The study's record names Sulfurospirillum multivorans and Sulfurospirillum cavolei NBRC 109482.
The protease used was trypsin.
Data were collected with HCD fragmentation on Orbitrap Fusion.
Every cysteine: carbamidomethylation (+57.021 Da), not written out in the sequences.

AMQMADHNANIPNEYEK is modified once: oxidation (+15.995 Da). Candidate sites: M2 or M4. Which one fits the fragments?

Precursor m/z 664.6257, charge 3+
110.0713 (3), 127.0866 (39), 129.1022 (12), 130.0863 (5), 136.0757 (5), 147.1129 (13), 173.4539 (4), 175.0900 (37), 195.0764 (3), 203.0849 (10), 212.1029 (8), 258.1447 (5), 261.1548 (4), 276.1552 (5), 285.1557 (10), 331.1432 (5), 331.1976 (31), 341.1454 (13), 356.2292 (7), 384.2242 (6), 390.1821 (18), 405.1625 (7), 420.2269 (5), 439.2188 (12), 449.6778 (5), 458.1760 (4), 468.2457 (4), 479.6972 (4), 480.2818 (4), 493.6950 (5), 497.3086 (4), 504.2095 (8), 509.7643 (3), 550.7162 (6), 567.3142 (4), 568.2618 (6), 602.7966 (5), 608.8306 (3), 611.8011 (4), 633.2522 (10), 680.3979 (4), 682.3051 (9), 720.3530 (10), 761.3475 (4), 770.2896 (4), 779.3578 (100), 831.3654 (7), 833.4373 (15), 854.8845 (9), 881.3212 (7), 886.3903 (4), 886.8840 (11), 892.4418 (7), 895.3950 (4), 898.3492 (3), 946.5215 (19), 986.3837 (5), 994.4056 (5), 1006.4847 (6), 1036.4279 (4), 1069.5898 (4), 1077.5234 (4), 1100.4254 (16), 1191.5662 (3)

What is seen for b2 at 203.0849, b3 at 331.1432 and y14^2 at 831.3654 fits M4 and does not fit M2. Localized to M4: AMQM[Oxidation]ADHNANIPNEYEK.

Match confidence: 99%
Peak identities: 779.3578 y6, 175.0900 a2, 390.1821 y6^2, 1100.4254 b10, 341.1454 internal-PNE, 147.1129 y1, 129.1022 y1-H2O, 439.2188 y3, 886.8840 y15-NH3^2, 203.0849 b2, 633.2522 internal-PNEYE, 682.3051 y5, 212.1029 internal-PN, 504.2095 internal-PNEY, 831.3654 y14^2, 892.4418 y7, 1006.4847 y8, 568.2618 y4, 550.7162 b10^2, 493.6950 b9^2, 130.0863 y1-NH3, 258.1447 y2-H2O, 136.0757 immonium Y, 986.3837 b9, 276.1552 y2, 331.1432 b3, 895.3950 y15^2, 1077.5234 y9, 761.3475 y6-H2O, 1036.4279 b10-CH4SO, 886.3903 y15-H2O^2, 458.1760 b8^2, 110.0713 immonium H, 1191.5662 y10
Looks chimeric with: LGNVLITDKDNK, 2+, precursor 665.37. Ions: 261.1548 y2, 285.1557 b3, 384.2242 b4, 497.3086 b5, 720.3530 y6, 833.4373 y7, 946.5215 y8, 1069.5898 b10